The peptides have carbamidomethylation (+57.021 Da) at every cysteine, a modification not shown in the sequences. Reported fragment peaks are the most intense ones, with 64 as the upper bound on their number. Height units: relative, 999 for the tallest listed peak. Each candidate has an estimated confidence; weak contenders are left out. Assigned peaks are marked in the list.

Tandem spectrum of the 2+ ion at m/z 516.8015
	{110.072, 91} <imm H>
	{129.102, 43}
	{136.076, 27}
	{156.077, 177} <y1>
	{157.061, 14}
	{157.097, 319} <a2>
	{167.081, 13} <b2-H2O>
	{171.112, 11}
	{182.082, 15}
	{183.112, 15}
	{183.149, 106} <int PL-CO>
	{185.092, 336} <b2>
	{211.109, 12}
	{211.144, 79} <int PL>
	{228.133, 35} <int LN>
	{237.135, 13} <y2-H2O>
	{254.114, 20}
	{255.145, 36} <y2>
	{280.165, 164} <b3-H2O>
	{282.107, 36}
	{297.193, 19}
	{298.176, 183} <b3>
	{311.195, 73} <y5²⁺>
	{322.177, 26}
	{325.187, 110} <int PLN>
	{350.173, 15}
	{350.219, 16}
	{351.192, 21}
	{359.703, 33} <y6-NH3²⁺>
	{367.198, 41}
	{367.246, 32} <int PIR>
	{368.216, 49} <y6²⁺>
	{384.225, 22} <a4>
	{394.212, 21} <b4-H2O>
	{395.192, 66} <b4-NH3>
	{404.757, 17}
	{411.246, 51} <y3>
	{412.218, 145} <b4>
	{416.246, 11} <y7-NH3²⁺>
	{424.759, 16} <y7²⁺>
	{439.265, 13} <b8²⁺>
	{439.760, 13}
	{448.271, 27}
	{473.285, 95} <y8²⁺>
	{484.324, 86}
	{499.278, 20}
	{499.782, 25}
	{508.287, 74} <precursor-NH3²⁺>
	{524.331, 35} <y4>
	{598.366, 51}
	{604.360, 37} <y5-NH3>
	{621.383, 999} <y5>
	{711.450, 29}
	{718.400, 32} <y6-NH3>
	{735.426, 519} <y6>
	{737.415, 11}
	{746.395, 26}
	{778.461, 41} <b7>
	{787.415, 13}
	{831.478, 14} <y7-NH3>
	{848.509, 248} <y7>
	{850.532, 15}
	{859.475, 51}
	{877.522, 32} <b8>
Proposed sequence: SPLNPIRVH (0.99)
Monoisotopic mass: 1031.5876 Da | Precursor mass error: +0.8 ppm | Cleavages seen: 8 of 8 | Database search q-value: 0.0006 | Protein: Heterogeneous nuclear ribonucleoprotein H3 (HNRNPH3, P31942) | Organism: Homo sapiens | Neutral mass: 1031.588 Da | Cleavage: one end was not made by the enzyme | Residues the ladder does not order: none

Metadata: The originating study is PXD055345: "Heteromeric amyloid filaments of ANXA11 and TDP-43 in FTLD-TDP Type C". The sample analysed here came from Homo sapiens. Experimental condition: material: prefrontal cortex, sarkosyl-insoluble filament extract; clinical group: FTLD-TDP type C; extract: sarkosyl-insoluble, chymotrypsin digest; fraction: 4. The enzyme used for digestion was chymotrypsin. Spectra were recorded on Q Exactive Plus using HCD fragmentation.